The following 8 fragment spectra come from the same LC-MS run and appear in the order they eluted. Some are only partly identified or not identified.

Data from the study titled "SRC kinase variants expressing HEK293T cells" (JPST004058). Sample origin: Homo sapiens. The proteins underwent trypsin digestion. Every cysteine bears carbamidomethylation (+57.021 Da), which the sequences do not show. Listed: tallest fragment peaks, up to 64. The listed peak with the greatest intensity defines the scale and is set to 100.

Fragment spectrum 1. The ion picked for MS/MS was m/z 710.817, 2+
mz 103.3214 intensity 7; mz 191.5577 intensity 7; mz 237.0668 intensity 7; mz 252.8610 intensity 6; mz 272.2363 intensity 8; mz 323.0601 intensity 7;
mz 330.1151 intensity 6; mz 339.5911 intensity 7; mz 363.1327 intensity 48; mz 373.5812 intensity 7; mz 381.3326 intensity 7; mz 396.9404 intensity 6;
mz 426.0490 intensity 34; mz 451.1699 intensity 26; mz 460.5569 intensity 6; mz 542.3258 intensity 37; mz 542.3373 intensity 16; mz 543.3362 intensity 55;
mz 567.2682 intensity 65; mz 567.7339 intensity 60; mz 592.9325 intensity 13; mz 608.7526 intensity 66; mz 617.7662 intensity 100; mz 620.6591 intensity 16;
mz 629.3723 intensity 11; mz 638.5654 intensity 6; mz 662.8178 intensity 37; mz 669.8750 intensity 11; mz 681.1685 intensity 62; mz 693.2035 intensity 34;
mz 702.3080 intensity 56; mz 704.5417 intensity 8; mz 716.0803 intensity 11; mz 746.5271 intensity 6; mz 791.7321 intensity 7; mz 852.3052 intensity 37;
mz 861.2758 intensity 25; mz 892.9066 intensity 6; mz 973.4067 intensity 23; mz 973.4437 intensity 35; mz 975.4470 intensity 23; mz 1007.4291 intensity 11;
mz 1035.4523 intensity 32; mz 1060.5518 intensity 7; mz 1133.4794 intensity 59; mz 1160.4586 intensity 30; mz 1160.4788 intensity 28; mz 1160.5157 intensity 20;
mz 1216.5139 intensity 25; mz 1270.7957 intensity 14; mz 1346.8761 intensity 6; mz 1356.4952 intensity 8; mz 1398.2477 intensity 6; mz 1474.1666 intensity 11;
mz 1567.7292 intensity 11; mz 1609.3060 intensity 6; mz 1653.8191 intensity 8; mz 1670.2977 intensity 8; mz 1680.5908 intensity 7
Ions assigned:
y5 542.3373
y6 629.3723
y8 973.4437
y9 1133.4794
y10²⁺ 617.7662
b10 1160.4788
y10-H2O 1216.5139
precursor-NH3²⁺ 702.3080
Putative IDs:
1. SVTCTY[Phospho]SPALNK 0.98
Measured neutral mass: 1419.619 Da

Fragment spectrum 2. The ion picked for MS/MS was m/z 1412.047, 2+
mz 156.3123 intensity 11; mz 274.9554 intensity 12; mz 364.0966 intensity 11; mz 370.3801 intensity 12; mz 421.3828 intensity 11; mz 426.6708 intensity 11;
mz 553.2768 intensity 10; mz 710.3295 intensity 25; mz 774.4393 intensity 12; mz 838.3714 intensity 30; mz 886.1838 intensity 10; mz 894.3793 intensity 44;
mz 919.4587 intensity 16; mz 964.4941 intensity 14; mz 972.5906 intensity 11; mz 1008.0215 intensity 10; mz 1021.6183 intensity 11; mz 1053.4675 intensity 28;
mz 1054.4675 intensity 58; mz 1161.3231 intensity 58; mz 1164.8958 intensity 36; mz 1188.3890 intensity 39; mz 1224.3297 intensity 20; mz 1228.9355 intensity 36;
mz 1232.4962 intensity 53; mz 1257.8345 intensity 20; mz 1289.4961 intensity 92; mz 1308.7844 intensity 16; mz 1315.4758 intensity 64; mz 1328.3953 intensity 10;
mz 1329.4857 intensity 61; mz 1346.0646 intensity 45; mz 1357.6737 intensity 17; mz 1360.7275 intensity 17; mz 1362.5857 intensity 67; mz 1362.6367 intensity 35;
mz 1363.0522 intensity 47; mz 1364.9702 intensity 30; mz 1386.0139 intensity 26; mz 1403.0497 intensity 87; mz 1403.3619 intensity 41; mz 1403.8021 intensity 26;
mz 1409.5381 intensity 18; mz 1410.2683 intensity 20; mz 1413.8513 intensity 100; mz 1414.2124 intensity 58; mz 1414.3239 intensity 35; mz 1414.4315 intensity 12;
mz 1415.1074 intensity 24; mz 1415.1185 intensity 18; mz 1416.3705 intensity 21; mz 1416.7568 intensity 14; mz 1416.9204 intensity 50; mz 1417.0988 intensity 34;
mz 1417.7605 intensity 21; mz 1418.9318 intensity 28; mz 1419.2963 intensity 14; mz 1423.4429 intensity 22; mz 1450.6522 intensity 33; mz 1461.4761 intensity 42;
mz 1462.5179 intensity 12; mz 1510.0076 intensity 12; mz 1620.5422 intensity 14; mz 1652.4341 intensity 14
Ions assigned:
y7 838.3714
y9 1053.4675
y12 1362.5857
y24²⁺ 1289.4961
b15 1461.4761
precursor-H3PO4²⁺ 1363.0522
precursor-H2O²⁺ 1403.0497
Putative IDs:
1. GTSDSSSGNVSEGES[Phospho]PPDSQEDSFQGR 0.40
2. GTSDSSSGNVS[Phospho]EGESPPDSQEDSFQGR 0.05
Same sequence; the site is what is uncertain.
Measured neutral mass: 2822.079 Da

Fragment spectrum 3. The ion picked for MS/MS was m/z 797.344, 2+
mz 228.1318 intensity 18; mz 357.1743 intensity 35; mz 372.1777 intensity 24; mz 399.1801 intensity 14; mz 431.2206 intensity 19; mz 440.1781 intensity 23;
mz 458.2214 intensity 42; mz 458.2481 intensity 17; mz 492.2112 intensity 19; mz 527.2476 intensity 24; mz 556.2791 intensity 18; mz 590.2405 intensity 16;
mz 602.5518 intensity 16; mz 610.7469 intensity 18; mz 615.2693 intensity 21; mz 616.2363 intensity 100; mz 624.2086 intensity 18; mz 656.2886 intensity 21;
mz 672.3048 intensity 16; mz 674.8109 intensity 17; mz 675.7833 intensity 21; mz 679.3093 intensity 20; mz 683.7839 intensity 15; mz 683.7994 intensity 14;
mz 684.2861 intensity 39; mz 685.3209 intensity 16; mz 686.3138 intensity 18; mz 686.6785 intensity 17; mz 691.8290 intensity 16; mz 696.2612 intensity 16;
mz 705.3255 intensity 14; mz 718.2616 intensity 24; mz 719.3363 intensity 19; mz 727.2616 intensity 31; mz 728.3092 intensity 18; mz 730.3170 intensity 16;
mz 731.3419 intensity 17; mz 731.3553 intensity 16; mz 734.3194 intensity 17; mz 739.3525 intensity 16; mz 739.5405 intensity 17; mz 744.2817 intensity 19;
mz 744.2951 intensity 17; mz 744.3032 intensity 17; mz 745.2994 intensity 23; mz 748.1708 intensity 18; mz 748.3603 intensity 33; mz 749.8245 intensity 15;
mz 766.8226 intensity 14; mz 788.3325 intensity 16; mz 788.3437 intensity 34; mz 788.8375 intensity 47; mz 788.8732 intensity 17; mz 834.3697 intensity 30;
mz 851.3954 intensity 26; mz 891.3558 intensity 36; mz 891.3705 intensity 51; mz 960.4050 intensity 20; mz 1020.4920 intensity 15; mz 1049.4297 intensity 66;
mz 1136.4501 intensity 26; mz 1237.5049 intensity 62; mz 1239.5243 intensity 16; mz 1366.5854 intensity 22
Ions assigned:
y5 616.2363
y6 744.2951
y7 891.3558
y9 1049.4297
y10 1136.4501
y11 1237.5049
y12²⁺ 683.7839
b2 228.1318
b3 357.1743
b4 458.2214
y4-H3PO4 431.2206
y6-NH3 727.2616
y11-NH3²⁺ 610.7469
b5-H2O 527.2476
b6-NH3 615.2693
b7-H2O 685.3209
precursor-H3PO4²⁺ 748.3603
precursor-H2O²⁺ 788.3325
precursor-NH3²⁺ 788.8375
Putative IDs:
1. NLETSSAFQSSS[Phospho]QK 0.65
2. NLETSSAFQSS[Phospho]SQK 0.30
Same sequence; the site is what is uncertain.
Measured neutral mass: 1592.673 Da

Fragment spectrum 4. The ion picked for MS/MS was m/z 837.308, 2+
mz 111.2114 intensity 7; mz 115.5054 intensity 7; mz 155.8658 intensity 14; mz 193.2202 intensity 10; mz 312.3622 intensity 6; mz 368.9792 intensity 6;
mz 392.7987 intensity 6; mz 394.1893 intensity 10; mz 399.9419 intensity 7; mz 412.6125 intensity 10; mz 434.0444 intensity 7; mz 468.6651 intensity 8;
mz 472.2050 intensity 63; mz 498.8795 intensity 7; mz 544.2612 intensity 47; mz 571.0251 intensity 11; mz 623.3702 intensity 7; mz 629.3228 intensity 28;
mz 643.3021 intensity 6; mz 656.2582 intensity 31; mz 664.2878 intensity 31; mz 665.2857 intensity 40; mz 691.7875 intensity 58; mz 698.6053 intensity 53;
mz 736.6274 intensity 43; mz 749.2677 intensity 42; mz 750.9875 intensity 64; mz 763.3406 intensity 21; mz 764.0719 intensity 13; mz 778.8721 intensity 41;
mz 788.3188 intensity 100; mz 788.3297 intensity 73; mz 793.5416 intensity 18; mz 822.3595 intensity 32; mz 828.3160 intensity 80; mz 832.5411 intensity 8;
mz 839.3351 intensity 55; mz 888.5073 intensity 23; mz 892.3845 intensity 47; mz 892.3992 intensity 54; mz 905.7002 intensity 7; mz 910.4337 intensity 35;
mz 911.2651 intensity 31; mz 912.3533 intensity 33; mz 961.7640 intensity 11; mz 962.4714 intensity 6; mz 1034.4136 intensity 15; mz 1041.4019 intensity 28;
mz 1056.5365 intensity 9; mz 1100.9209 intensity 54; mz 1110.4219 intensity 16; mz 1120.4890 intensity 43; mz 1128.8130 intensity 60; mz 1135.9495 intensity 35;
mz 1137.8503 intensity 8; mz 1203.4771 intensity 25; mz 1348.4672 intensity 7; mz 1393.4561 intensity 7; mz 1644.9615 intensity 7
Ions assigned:
y6 664.2878
y7 763.3406
y8 892.3845
y10 1120.4890
b7 911.2651
b8-H3PO4 912.3533
b9-H3PO4 1041.4019
precursor-H3PO4²⁺ 788.3188
precursor-H2O²⁺ 828.3160
Putative IDs:
1. [Acetyl]-S[Phospho]DNDDIEVESDADK 0.90
Measured neutral mass: 1672.601 Da

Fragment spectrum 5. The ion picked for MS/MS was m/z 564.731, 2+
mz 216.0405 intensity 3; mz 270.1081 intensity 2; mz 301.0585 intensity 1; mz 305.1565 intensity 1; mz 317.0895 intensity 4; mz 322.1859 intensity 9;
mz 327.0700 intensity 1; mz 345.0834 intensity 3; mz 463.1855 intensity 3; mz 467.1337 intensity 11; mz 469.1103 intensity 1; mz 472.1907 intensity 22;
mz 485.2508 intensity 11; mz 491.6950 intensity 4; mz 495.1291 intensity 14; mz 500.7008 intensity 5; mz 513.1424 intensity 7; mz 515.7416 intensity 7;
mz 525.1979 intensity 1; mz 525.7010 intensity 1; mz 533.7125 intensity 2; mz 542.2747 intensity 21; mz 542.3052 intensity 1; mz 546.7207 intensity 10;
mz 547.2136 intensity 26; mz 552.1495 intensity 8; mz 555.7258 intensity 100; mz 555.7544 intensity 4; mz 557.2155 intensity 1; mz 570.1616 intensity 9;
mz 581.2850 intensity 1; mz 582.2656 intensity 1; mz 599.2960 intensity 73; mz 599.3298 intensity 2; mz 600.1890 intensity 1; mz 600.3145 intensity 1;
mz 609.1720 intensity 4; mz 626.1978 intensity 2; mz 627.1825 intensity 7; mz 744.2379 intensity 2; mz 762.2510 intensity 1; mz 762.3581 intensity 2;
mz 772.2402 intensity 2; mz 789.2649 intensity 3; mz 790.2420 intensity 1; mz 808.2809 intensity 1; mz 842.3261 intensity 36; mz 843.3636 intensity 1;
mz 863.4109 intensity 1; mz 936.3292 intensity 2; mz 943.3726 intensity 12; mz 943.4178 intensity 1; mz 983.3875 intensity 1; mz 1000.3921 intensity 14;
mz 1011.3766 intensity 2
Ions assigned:
y2 322.1859
y3 485.2508
y4 542.2747
y5 599.2960
y6 842.3261
y7 943.3726
y7²⁺ 472.1907
y8 1000.3921
y8²⁺ 500.7008
y5-NH3 582.2656
y7-H2O²⁺ 463.1855
y8-H2O²⁺ 491.6950
b3-NH3 270.1081
b4-NH3 513.1424
b5-NH3 570.1616
b6-H2O 626.1978
b6-NH3 627.1825
b7-H2O 789.2649
b7-NH3 790.2420
b8-H2O 936.3292
precursor-H3PO4²⁺ 515.7416
precursor-H2O²⁺ 555.7258
int. Y[Phospho]G 301.0585
int. TY[Phospho]-CO 317.0895
int. TY[Phospho] 345.0834
immonium Y(ph) 216.0405
Putative IDs:
1. QGTY[Phospho]GGYFR 0.99
Measured neutral mass: 1127.447 Da

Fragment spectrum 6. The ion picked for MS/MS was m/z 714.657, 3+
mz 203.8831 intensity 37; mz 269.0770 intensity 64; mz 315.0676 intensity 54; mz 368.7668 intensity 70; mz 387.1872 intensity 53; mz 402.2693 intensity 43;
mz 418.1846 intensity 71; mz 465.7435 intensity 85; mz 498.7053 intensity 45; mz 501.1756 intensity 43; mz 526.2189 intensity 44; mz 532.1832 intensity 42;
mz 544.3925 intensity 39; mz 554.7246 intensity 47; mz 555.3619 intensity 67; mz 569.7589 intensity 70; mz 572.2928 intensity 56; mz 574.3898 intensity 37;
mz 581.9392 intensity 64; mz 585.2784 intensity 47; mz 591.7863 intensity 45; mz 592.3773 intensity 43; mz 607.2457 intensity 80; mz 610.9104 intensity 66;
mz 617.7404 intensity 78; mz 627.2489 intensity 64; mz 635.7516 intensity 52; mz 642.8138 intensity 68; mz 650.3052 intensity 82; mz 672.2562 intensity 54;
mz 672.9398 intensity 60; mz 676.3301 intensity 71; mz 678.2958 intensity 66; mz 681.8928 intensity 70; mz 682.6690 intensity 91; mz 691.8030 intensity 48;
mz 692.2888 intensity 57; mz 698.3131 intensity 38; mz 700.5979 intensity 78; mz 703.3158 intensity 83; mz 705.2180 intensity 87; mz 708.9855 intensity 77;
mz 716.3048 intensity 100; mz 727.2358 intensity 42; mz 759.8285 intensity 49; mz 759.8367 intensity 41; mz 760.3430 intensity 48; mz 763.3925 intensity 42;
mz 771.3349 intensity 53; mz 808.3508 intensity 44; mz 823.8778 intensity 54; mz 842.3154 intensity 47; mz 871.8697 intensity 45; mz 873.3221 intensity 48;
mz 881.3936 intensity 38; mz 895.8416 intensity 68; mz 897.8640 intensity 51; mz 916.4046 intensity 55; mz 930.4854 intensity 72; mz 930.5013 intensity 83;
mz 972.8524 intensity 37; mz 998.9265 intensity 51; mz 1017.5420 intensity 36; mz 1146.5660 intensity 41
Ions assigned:
y4 402.2693
y9 930.4854
y9²⁺ 465.7435
y11 1146.5660
b7 881.3936
b8²⁺ 498.7053
b12²⁺ 691.8030
y18-NH3²⁺ 998.9265
b12-H3PO4²⁺ 642.8138
b16-NH3²⁺ 897.8640
precursor-NH3³⁺ 708.9855
Putative IDs:
1. KELS[Phospho]QNTDESGLNDEAIAK 0.75
2. KELSQNT[Phospho]DESGLNDEAIAK 0.10
Same sequence; the site is what is uncertain.
Measured neutral mass: 2140.949 Da

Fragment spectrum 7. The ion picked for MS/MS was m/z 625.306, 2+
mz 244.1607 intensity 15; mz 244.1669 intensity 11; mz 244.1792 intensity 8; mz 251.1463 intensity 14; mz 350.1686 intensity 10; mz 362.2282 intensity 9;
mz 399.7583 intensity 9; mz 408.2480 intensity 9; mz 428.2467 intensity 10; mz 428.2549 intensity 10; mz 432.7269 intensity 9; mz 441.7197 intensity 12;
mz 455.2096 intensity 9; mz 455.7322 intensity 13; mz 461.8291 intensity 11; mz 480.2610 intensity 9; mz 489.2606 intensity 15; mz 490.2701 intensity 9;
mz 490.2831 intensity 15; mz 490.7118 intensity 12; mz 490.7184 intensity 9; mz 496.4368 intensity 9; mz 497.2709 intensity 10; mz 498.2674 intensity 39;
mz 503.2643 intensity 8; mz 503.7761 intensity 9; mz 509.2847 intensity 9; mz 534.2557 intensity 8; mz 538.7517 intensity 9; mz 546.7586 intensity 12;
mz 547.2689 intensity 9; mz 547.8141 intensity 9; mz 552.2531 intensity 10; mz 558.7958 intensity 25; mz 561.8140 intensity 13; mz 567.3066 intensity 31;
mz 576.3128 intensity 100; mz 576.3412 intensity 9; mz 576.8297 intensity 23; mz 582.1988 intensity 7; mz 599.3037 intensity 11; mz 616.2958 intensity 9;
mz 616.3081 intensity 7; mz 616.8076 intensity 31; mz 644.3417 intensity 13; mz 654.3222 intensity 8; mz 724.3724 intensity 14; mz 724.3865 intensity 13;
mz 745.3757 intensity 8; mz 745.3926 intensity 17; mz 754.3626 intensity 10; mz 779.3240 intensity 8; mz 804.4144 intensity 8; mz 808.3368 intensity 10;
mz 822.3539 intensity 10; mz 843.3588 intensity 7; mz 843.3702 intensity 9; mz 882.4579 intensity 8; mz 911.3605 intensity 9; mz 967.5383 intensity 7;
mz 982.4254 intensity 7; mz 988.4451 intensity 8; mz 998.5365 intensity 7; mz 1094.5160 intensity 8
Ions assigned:
y2 244.1669
y4 428.2549
y7 843.3702
y8²⁺ 490.7184
b7 822.3539
b10²⁺ 552.2531
y5-H3PO4 497.2709
y6-H3PO4 644.3417
y7-H3PO4 745.3926
y8-H3PO4 882.4579
y9-H3PO4²⁺ 498.2674
y9-NH3²⁺ 538.7517
b5-H2O 490.2831
b7-H3PO4 724.3865
b10-H3PO4²⁺ 503.2643
precursor-H3PO4²⁺ 576.3128
precursor-H2O²⁺ 616.2958
Putative IDs:
1. GVLHTFS[Phospho]PSPK 0.90
Measured neutral mass: 1248.597 Da

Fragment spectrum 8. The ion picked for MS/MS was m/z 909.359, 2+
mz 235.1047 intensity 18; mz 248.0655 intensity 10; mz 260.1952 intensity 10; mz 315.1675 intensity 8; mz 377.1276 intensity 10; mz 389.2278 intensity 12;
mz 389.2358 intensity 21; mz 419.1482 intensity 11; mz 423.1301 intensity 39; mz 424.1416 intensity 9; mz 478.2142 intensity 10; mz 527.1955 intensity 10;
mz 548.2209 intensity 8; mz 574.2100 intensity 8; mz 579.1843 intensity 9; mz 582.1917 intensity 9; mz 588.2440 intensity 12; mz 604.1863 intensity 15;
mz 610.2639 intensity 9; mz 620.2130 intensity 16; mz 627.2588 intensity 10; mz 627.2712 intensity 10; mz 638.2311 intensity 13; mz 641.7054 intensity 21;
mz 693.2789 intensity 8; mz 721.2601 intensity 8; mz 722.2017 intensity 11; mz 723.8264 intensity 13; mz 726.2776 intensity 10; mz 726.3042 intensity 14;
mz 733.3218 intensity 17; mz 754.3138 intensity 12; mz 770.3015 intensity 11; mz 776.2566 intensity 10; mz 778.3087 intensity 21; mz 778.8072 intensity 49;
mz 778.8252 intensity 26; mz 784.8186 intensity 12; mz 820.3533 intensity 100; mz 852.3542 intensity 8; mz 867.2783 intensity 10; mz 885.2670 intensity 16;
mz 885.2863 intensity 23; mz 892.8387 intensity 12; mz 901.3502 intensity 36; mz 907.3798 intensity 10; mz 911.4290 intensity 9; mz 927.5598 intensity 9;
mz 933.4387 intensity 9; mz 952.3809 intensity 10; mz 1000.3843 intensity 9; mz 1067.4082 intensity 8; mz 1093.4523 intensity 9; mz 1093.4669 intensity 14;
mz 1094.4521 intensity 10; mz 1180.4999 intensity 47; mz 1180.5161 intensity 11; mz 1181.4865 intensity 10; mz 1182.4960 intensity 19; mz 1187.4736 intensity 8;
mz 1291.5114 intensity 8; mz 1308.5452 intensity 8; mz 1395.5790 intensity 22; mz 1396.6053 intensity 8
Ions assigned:
y2 260.1952
y3 389.2358
y5 733.3218
y6 820.3533
y7 933.4387
y8 1093.4669
y9 1180.4999
y10 1308.5452
y11 1395.5790
y12²⁺ 778.3087
b3 423.1301
b5 638.2311
b7 885.2863
y10-NH3 1291.5114
b5-H2O 620.2130
b7-H2O 867.2783
b9-H2O 1067.4082
a2 235.1047
Putative IDs:
1. DFCSQSCLSTY[Phospho]ELK 0.99
Measured neutral mass: 1816.703 Da